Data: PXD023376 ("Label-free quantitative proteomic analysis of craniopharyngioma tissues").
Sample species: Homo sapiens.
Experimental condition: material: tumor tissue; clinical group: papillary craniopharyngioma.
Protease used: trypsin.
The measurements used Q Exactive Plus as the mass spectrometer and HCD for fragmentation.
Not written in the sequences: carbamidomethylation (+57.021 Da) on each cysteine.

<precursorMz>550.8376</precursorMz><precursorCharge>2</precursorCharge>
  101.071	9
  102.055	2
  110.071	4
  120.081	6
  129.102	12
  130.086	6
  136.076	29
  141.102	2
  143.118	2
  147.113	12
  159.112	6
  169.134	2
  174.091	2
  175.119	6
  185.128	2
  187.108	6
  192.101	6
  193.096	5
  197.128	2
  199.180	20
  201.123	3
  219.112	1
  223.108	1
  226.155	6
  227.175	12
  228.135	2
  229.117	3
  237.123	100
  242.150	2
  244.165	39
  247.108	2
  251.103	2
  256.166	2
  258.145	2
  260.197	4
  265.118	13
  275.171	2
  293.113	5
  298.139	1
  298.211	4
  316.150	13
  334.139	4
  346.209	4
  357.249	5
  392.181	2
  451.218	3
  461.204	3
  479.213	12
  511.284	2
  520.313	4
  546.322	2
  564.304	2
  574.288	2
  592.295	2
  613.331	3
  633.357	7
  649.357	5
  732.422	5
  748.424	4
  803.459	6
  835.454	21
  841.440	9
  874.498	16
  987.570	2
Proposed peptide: ILAAVSSIAQK (0.99)
Molecular formula: C49H89N13O15; Precursor mass error: +0.5 ppm; Explained intensity: 26%; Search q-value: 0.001; From protein: NADH-ubiquinone oxidoreductase 75 kDa subunit, mitochondrial (NDUFS1, P28331); Organism: Homo sapiens; Measured neutral mass: 1099.661 Da; Residues whose order the peaks leave open: S7-I8
Fragment matches:
  101.071	9 (imm. Q)
  102.055	2 (unknown)
  110.071	4 (unknown)
  120.081	6 (unknown)
  129.102	12 (y1-H2O)
  130.086	6 (y1-NH3)
  136.076	29 (unknown)
  141.102	2 (unknown)
  143.118	2 (unknown)
  147.113	12 (y1)
  159.112	6 (unknown)
  169.134	2 (unknown)
  174.091	2 (unknown)
  175.119	6 (unknown)
  185.128	2 (unknown)
  187.108	6 (unknown)
  192.101	6 (unknown)
  193.096	5 (unknown)
  197.128	2 (unknown)
  199.180	20 (a2)
  201.123	3 (unknown)
  219.112	1 (unknown)
  223.108	1 (unknown)
  226.155	6 (unknown)
  227.175	12 (b2)
  228.135	2 (unknown)
  229.117	3 (unknown)
  237.123	100 (unknown)
  242.150	2 (int(AAV))
  244.165	39 (unknown)
  247.108	2 (unknown)
  251.103	2 (unknown)
  256.166	2 (int(LAA))
  258.145	2 (y2-NH3)
  260.197	4 (unknown)
  265.118	13 (unknown)
  275.171	2 (y2)
  293.113	5 (unknown)
  298.139	1 (unknown)
  298.211	4 (b3)
  316.150	13 (unknown)
  334.139	4 (unknown)
  346.209	4 (y3)
  357.249	5 (unknown)
  392.181	2 (unknown)
  451.218	3 (unknown)
  461.204	3 (unknown)
  479.213	12 (unknown)
  511.284	2 (unknown)
  520.313	4 (unknown)
  546.322	2 (y5)
  564.304	2 (unknown)
  574.288	2 (unknown)
  592.295	2 (unknown)
  613.331	3 (unknown)
  633.357	7 (y6)
  649.357	5 (unknown)
  732.422	5 (y7)
  748.424	4 (unknown)
  803.459	6 (y8)
  835.454	21 (unknown)
  841.440	9 (unknown)
  874.498	16 (y9)
  987.570	2 (y10)